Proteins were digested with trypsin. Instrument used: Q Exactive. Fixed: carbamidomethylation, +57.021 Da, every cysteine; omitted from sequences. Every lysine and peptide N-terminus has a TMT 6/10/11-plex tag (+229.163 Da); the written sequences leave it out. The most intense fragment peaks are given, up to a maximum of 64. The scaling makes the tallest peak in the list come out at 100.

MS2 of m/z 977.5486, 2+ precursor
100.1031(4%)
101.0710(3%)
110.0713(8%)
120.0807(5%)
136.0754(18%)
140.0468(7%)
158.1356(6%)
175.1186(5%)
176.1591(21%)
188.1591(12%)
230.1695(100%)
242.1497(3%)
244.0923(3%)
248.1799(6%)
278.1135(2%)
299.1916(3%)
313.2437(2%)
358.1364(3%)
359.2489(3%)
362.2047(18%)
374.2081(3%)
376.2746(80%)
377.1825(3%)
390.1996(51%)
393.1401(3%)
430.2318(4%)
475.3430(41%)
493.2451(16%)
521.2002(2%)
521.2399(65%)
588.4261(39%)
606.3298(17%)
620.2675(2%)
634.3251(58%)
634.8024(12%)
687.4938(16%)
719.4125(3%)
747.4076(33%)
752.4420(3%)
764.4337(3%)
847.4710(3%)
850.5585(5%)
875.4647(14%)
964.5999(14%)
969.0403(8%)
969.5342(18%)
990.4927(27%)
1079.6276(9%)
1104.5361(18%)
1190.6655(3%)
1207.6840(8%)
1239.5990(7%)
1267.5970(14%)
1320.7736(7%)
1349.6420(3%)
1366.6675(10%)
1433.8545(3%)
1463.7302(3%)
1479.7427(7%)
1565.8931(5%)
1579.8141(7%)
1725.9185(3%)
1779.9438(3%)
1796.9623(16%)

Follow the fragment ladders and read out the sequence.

With a charge of 2+, the precursor at m/z 977.5486 amounts to 1953.083 Da as a neutral molecule.

y series, read from the C-terminus, starting from water plus a proton (19.018):
y1 376.2746: +357.2568 = K(+229.16)
y2 475.3430: +99.0684 = V
y3 588.4261: +113.0831 = L/I
y4 687.4938: +99.0677 = V
y5 850.5585: +163.0647 = Y
y6 964.5999: +114.0414 = N
y7 1079.6276: +115.0277 = D
y8 1207.6840: +128.0564 = Q
y9 1320.7736: +113.0896 = L/I
y10 1433.8545: +113.0809 = L/I
From the end of the y ladder to the whole peptide (MH+): 520.24 = possibly C(+57.02) + M, after taking off the terminal +229.16

The b series goes from the N-terminus, and its starting value is a proton (1.007):
b1 390.1996: +389.1923 = C(+57.02) with the terminal +229.16
b2 521.2399: +131.0403 = M
b3 634.3251: +113.0852 = L/I
b4 747.4076: +113.0825 = L/I
b5 875.4647: +128.0571 = Q
b6 990.4927: +115.0280 = D
b7 1104.5361: +114.0434 = N
b8 1267.5970: +163.0609 = Y
b9 1366.6675: +99.0705 = V
b10 1479.7427: +113.0752 = L/I
Beyond the last b ion, up to the whole peptide (MH+, less water): 456.34 = possibly K(+229.16) + V

We match the spectrum to CMILQDNYVLVK, calculated mass 1953.083 Da. Caveat: nothing in these steps tells L from I.

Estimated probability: 99%
Peak labels: 101.07 -> imm. Q, 136.08 -> imm. Y, 230.17 -> whole tag, 242.15 -> int. LQ, 244.09 -> int. QD, 278.11 -> int. NY, 358.14 -> int. QDN, 359.25 -> y1-NH3, 362.20 -> a1, 376.27 -> y1, 377.18 -> int. NYV, 390.20 -> b1, 393.14 -> int. DNY, 475.34 -> y2, 493.25 -> a2, 521.20 -> int. QDNY, 521.24 -> b2, 588.43 -> y3, 606.33 -> a3, 634.33 -> b3, 687.49 -> y4, 719.41 -> a4, 747.41 -> b4, 847.47 -> a5, 850.56 -> y5, 875.46 -> b5, 964.60 -> y6, 969.04 -> parent-NH3++, 969.53 -> parent-NH3++ 13C, 990.49 -> b6, 1079.63 -> y7, 1104.54 -> b7, 1190.67 -> y8-NH3, 1207.68 -> y8, 1239.60 -> a8, 1267.60 -> b8, 1320.77 -> y9, 1349.64 -> b9-NH3, 1366.67 -> b9, 1433.85 -> y10, 1479.74 -> b10